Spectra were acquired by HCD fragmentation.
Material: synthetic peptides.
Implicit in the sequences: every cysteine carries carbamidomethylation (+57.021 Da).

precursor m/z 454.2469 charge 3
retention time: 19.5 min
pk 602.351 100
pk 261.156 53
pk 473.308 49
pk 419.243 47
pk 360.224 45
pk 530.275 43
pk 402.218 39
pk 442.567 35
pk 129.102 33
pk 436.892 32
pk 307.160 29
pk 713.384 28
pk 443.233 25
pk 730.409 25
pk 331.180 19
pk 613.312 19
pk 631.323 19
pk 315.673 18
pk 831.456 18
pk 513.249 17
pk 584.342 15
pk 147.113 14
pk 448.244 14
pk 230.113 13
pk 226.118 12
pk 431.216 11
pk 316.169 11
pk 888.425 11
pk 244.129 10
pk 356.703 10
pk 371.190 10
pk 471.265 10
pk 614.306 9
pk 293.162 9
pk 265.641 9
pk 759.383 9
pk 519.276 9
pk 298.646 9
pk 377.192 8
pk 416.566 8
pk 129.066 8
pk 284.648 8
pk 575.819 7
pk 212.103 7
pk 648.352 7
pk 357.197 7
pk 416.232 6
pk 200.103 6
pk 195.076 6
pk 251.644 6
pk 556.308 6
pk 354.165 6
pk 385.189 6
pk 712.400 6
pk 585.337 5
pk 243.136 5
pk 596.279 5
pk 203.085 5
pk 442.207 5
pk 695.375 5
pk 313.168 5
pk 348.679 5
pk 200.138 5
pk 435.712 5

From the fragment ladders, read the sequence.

The precursor ion (m/z 454.2469, charge 3+) has a neutral mass of 1359.719 Da.

y ladder as read from the C-terminus, with water plus a proton (19.018) as the base:
y1 147.113: +128.095 = K
y2 261.156: +114.043 = N
y3 360.224: +99.068 = V
y4 473.308: +113.084 = L/I
y5 602.351: +129.043 = E
y6 730.409: +128.058 = Q
y7 831.456: +101.047 = T
Delta mass, final y ion to intact peptide (MH+): 529.27 = a gap, left open

b ladder, starting at 1.007 for a proton, read from the N-terminus:
b2 200.138: +199.131 = a gap (could be A + K, in either order)
b3 331.180: +131.042 = M
b4 402.218: +71.038 = A
b5 530.275: +128.057 = Q
b6 631.323: +101.048 = T
b7 759.383: +128.060 = Q
b8 888.425: +129.042 = E

Result: <199.131>MAQTQELVNK, incomplete where a mass is shown. Read L as L or I.

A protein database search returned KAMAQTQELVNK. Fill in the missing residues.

KA weighs 199.132, for the gap of 199.131.
The peptide's calculated mass is 1359.718 Da.

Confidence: confident
Peaks accounted for:
| m/z | ion |
|---|---|
| 147.11 | y1 |
| 261.16 | y2 |
| 360.22 | y3 |
| 473.31 | y4 |
| 602.35 | y5 |
| 730.41 | y6 |
| 831.46 | y7 |
| 416.23 | y7++ |
| 200.14 | b2 |
| 331.18 | b3 |
| 402.22 | b4 |
| 530.28 | b5 |
| 265.64 | b5++ |
| 631.32 | b6 |
| 316.17 | b6++ |
| 759.38 | b7 |
| 888.43 | b8 |
| 129.10 | y1-H2O |
| 244.13 | y2-NH3 |
| 584.34 | y5-H2O |
| 293.16 | y5-NH3++ |
| 712.40 | y6-H2O |
| 713.38 | y6-NH3 |
| 356.70 | y6-H2O++ |
| 357.20 | y6-NH3++ |
| 313.17 | b3-H2O |
| 385.19 | b4-NH3 |
| 513.25 | b5-NH3 |
| 613.31 | b6-H2O |
| 307.16 | b6-H2O++ |
| 371.19 | b7-H2O++ |
| 435.71 | b8-H2O++ |
| 448.24 | parent-H2O+++ |
| 200.10 | int. AQ |
| 203.09 | int. AM |
| 212.10 | int. QT-H2O |
| 230.11 | int. QT |
| 243.14 | int. EL |